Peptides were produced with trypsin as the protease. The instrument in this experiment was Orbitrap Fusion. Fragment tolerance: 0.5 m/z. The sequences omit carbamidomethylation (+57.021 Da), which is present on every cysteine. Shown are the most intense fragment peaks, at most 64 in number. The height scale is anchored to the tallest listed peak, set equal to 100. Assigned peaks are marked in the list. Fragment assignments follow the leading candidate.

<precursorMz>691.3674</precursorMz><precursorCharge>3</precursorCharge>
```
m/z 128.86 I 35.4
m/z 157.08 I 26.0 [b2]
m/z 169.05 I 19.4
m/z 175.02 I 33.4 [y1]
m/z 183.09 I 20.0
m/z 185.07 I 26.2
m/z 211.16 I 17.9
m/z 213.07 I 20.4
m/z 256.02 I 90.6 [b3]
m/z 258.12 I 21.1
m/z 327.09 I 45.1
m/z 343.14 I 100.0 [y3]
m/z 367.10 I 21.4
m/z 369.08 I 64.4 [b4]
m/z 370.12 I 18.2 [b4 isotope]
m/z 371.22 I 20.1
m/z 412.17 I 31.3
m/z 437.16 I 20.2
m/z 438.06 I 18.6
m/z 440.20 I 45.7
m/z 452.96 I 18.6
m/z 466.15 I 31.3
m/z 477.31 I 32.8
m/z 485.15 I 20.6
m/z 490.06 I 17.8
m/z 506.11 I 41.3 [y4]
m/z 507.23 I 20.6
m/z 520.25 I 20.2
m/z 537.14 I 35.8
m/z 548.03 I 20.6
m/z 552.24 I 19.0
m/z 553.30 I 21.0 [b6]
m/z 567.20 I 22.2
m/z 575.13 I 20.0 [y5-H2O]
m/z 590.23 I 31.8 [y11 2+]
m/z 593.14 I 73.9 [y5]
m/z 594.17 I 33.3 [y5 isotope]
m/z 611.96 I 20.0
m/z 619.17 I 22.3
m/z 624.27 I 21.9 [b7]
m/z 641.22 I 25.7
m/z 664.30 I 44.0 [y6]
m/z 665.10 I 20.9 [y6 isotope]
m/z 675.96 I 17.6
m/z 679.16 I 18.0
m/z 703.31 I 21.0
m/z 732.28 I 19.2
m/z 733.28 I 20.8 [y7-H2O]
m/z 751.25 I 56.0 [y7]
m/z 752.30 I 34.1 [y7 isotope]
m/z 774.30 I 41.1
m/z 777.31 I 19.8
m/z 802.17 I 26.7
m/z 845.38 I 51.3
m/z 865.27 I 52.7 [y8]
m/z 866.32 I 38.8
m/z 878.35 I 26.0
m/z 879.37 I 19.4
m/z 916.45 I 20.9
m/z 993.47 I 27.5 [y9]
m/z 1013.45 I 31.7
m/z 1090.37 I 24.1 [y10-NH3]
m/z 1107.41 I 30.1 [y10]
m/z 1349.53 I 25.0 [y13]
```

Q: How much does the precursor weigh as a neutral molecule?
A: By the relation M = (m/z − 1.00728) × 3, M is 2071.080 Da.

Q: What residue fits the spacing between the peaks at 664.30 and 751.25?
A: Between the peaks lies a gap of 86.95, matching serine (S), for which the residue mass is 87.03.

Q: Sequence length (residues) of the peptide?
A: Residues: 21.

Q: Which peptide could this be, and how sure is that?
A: GVVIIAAVGNANQNSASYPAR (prob. 99%)

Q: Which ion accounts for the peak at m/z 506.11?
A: What appears at m/z 506.11 is y4, namely the last 4 residues (YPAR), charge 1+.